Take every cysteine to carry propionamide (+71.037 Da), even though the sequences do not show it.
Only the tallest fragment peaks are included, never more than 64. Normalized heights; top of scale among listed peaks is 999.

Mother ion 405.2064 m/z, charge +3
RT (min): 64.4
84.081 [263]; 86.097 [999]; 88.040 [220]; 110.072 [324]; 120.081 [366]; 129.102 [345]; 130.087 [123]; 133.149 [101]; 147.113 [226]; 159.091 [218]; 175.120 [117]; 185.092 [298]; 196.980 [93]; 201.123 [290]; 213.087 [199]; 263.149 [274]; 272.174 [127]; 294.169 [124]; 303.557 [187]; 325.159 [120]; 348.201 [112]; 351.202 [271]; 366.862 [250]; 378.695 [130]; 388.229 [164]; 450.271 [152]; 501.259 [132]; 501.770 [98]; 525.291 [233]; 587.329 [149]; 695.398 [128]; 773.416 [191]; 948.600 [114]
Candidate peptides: {"DPDIWHVGFK": "99%"}
Modified residues: none; Calculated monoisotopic mass: 1212.5928 Da; Error: +3.8 ppm; Intensity explained: 70%; Cleavages seen: 7 of 9; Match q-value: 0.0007; Measured neutral mass: 1212.597 Da; Residues the ladder does not order: D3-I4, G8-F9
Ions assigned:
- 84.081: imm K-NH3
- 86.097: imm L/I
- 88.040: a1
- 110.072: imm H
- 120.081: imm F
- 129.102: y1-H2O
- 130.087: y1-NH3
- 147.113: y1
- 159.091: imm W
- 185.092: a2
- 213.087: b2
- 294.169: y5(2+)
- 351.202: y3
- 366.862: y9(3+)
- 378.695: y6-NH3(2+)
- 450.271: y4
- 501.259: y8(2+)
- 587.329: y5
- 773.416: y6

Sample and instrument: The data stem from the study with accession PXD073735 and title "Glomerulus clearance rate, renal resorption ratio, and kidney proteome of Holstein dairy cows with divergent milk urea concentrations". Organism of origin: Bos taurus. Sample details: strain: German Holstein; material: kidney cortex and medulla; medium: total mixed ration, 15% crude protein. Protein cleavage by trypsin. The spectra were recorded on Q Exactive HF.